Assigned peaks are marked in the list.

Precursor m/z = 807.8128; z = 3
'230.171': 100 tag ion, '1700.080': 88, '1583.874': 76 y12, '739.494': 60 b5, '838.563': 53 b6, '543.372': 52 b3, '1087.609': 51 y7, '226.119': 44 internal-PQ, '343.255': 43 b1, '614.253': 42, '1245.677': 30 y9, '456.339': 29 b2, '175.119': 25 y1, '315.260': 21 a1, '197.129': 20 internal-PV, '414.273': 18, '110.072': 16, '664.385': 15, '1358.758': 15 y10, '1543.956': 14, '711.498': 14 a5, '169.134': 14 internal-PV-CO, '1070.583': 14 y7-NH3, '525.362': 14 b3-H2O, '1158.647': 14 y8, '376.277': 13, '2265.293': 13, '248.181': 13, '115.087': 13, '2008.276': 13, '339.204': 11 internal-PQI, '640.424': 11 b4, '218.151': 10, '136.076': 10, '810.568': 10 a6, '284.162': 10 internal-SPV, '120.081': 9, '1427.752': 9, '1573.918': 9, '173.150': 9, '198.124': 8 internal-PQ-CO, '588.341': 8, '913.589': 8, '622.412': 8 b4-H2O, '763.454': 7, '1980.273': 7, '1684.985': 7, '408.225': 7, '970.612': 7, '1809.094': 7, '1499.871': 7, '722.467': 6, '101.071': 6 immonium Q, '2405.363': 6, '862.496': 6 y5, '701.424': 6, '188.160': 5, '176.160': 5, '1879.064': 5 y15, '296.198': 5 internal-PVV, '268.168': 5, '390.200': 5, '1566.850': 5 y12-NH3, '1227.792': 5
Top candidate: [TMT6plex]-LLSPVVPQISAPQSNK[TMT6plex]ER
Match probability: 99%
Precursor error: +0.4 ppm | Intensity explained: 65% | Backbone bonds with an ion: 12 of 17 | Organism: Homo sapiens | Measured neutral mass: 2420.417 Da | Order not fixed by the main ion series: P7-Q8, P12-Q13, S14-E17

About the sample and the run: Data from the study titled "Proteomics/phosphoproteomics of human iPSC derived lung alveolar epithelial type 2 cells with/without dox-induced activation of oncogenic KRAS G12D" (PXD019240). Organism of origin: Homo sapiens. Experimental condition: strain: iPSC line with NKX2-1 GFP and SFTPC tdTomato reporters; material: iPSC-derived alveolar epithelial type 2 cells; genotype: doxycycline-inducible KRAS G12D in AAVS1; extract: whole proteome; tmt mix: doxycycline vs vehicle. Digestion enzyme: trypsin. Run on Q Exactive HF-X. Multiply charged fragments may be listed at their singly charged m/z, since the data were charge-deconvoluted.